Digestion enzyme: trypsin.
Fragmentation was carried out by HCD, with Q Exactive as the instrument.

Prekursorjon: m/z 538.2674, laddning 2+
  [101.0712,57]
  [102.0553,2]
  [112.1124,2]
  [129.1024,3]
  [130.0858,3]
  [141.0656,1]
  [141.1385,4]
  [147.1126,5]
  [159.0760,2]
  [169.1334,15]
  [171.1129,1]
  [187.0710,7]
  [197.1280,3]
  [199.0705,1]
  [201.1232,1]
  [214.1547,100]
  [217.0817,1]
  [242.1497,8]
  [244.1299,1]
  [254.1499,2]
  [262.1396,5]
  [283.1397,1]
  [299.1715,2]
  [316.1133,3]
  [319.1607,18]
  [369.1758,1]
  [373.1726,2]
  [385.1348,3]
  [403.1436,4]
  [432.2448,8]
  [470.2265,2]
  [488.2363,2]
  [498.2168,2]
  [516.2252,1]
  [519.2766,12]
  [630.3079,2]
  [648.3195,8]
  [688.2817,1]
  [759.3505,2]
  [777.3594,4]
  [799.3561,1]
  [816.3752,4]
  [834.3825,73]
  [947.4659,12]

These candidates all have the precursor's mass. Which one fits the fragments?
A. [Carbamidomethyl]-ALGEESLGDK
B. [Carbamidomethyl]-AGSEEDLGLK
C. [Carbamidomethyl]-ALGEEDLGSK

Option A. Matching b and y ions: 11 for A, 2 for B and 8 for C.

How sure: probable
Peaks accounted for: y_1 = 147.1126, y_2 = 262.1396, y_3 = 319.1607, y_4 = 432.2448, y_5 = 519.2766, y_6 = 648.3195, y_7 = 777.3594, y_8 = 834.3825, y_9 = 947.4659, b_2 = 242.1497, b_3 = 299.1715, y_1-H2O = 129.1024, y_1-NH3 = 130.0858, y_2-H2O = 244.1299, y_6-H2O = 630.3079, y_7-H2O = 759.3505, y_8-H2O = 816.3752, a_1 = 101.0712, a_2 = 214.1547, int GE-CO = 159.0760, int LG = 171.1129, int GE = 187.0710, int ES-H2O = 199.0705, int SL = 201.1232, int ES = 217.0817, int GEE = 316.1133, int SLGD = 373.1726, int GEES = 403.1436, Imm-E = 102.0553